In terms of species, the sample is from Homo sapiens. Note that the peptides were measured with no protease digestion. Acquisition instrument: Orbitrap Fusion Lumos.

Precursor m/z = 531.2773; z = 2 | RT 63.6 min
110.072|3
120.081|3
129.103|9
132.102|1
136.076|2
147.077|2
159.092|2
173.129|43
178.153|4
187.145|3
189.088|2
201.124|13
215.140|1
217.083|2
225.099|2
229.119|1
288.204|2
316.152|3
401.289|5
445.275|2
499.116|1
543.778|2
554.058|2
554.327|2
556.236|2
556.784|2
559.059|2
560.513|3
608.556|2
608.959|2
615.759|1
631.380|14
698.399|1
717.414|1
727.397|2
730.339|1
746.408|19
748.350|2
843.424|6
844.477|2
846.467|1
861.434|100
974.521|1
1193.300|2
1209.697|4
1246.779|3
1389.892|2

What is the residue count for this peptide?
Length: 9 residues.

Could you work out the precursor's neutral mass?
The calculation (m/z − 1.00728) × 2 returns 1060.540 Da.

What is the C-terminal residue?
Leucine or isoleucine, i.e. L/I.

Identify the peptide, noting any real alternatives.
1) SLDDTELRL - near certain, 99%

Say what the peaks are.
y1	132.102
a2	173.129
DT-CO internal	189.088
b2	201.124
DT internal	217.083
LD internal	229.119
y2	288.204
b3	316.152
y3	401.289
y5	631.380
y6	746.408
y7-H2O	843.424
y7	861.434
y8	974.521